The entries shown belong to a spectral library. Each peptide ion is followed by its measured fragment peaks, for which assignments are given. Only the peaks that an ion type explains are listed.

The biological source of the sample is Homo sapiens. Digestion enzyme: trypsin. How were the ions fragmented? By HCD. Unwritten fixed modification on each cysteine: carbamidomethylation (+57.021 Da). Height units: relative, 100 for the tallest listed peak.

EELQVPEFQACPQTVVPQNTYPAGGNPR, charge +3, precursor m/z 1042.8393
1795.89,4 (y17)
1469.74,4 (y14)
1370.67,15 (y13)
1331.60,5 (b11)
1271.61,100 (y12)
1254.58,5 (y12-NH3)
1046.50,9 (y10)
978.47,5 (y18++)
972.47,4 (b8)
898.96,9 (y17++ iso1)
898.45,5 (y17++)
831.41,4 (y8)
733.30,11 (int PEFQAC)
686.34,4 (y13++ iso1)
685.84,3 (y13++)
668.35,43 (y7)
636.31,52 (y12++)
604.27,4 (int PQNTY)
599.30,33 (b5)
581.29,5 (b5-H2O)
573.27,5 (int PEFQA)
571.31,3 (a5)
525.30,3 (int PQTVV)
502.23,3 (int PEFQ)
500.23,11 (b4)
482.22,10 (b4-H2O)
372.18,4 (b3)
354.16,3 (b3-H2O)
272.17,4 (y2)
259.09,4 (b2)
242.15,4 (int LQ)
226.12,13 (int PQ)
129.07,3 (int AG)
101.07,3 (imm Q)
Match probability: 99%

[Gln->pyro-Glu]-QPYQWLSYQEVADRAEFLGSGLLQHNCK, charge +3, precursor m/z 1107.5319
1729.85,3 (y15)
1466.68,3 (y25-NH3++)
1411.20,17 (y24++)
1373.69,5 (y12)
1318.16,36 (b23++)
1309.65,10 (b23-NH3++)
1309.14,3 (b23-H2O++)
1288.58,3 (b10-H2O)
1262.11,91 (b22++ iso1)
1261.62,50 (b22++)
1252.59,6 (b22-H2O++)
1226.62,3 (y11)
1218.11,13 (y21++)
1209.57,5 (y21-NH3++)
1177.55,2 (b9)
1136.57,12 (y20++)
1127.55,7 (y20-H2O++)
1113.54,17 (y10)
1072.54,12 (y19++)
1056.52,2 (y9)
1008.51,13 (y18++ iso1)
1008.00,7 (y18++)
969.49,6 (y8)
958.48,15 (y17++)
922.94,8 (y16++)
865.44,13 (y15++)
799.38,25 (b6)
686.29,100 (b5)
669.27,15 (b5-NH3)
658.30,20 (a5)
558.25,21 (y4)
500.21,64 (b4)
478.21,6 (int YQW)
472.22,15 (a4)
421.18,11 (y3)
389.18,35 (int PYQ)
372.15,6 (b3)
344.16,3 (a3)
307.14,6 (y2)
292.13,69 (int YQ)
209.09,8 (b2)
181.10,33 (a2)
159.09,7 (imm W)
147.11,5 (y1)
136.08,52 (imm Y)
129.10,5 (y1-H2O)
120.08,11 (imm F)
110.07,7 (imm H)
101.07,6 (imm Q)
Match probability: 99%